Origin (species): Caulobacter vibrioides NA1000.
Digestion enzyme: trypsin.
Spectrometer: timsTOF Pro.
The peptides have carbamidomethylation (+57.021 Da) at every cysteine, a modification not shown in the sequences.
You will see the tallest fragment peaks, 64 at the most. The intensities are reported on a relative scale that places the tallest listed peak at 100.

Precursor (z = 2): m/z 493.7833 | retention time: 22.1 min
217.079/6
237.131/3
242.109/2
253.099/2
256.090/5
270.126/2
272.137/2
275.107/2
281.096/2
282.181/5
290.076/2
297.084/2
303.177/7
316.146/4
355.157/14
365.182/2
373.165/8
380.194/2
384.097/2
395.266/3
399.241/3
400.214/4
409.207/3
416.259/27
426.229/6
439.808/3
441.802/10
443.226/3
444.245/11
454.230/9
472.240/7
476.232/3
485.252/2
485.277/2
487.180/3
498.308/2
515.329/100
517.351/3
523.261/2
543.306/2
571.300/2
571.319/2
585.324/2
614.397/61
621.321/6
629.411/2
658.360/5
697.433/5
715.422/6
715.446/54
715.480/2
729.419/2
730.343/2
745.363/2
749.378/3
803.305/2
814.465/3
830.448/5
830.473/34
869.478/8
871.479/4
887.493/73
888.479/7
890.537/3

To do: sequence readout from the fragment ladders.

Taking the precursor at m/z 493.7833 with its charge of 2+, we get a neutral mass of 985.552 Da.

Take water plus a proton (19.018) as the start and read the y series from the C-terminus:
y2 303.177: +284.159 = maybe Q + R; order not shown
y3 416.259: +113.082 = L/I
y4 515.329: +99.070 = V
y5 614.397: +99.068 = V
y6 715.446: +101.049 = T
y7 830.473: +115.027 = D
y8 887.493: +57.020 = G
Last y ion to MH+: 99.07 = V

The b ladder begins at 1.007 (a proton) and is read from the N-terminus:
b? 373.165: +372.158 = maybe W + W
b? 472.240: +99.075 = V
b? 571.300: +99.060 = V
Last b -> MH+ - H2O (whole peptide): 397.25 = an open gap

Putting the steps together: VGDTVVL{284.159}. This is not a full sequence. Mass does not tell L from I, so L stands for either.

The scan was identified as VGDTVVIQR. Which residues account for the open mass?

- QR: calculated 284.160, observed 284.159
Peptide mass: 985.556 Da (calculated).

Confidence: 99%
Assignments:
303.177: y2
416.259: y3
515.329: y4
614.397: y5
715.446: y6
830.473: y7
887.493: y8
444.245: y8(2+)
373.165: b4
472.240: b5
571.300: b6
498.308: y4-NH3
697.433: y6-H2O
869.478: y8-H2O
355.157: b4-H2O
454.230: b5-H2O
485.277: prec-NH3(2+)